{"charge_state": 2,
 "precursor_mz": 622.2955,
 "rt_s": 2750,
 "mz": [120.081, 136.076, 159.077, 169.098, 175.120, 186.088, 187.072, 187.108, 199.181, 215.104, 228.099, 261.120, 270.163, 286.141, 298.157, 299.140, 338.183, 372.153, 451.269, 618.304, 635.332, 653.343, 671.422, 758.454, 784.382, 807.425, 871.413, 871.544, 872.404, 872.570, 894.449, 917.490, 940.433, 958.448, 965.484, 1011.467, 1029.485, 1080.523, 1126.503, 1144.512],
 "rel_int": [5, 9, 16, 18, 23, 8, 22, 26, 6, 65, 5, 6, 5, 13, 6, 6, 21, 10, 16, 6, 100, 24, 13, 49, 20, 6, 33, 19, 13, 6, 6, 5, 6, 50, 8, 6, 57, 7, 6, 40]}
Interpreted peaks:
175.120 → y1
338.183 → y2
451.269 → y3
784.382 → y5
871.413 → y6
958.448 → y7
1029.485 → y8
1144.512 → y9
215.104 → b2
286.141 → b3
894.449 → y7-CH4SO
940.433 → y7-H2O
965.484 → y8-CH4SO
1011.467 → y8-H2O
1126.503 → y9-H2O
187.108 → a2
159.077 → int. AS
187.072 → int. DA
136.076 → Imm-Y
Ranked matches:
* VDASSM(ox)WLYR [fairly confident]
* VDASSMW(ox)LYR [doubtful]
Modified residues: oxidation on M6
Calculated monoisotopic mass: 1242.5703 Da
Share of listed intensity explained: 58%
Bond coverage: 8 of 9
Protein: Two pore channel protein 2 (TPCN2, Q8NHX9)
Precursor neutral mass: 1242.576 Da
Order not fixed by the main ion series: M6-W7

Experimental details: Source organism: Homo sapiens. Cleaved with trypsin. Fragmentation by HCD.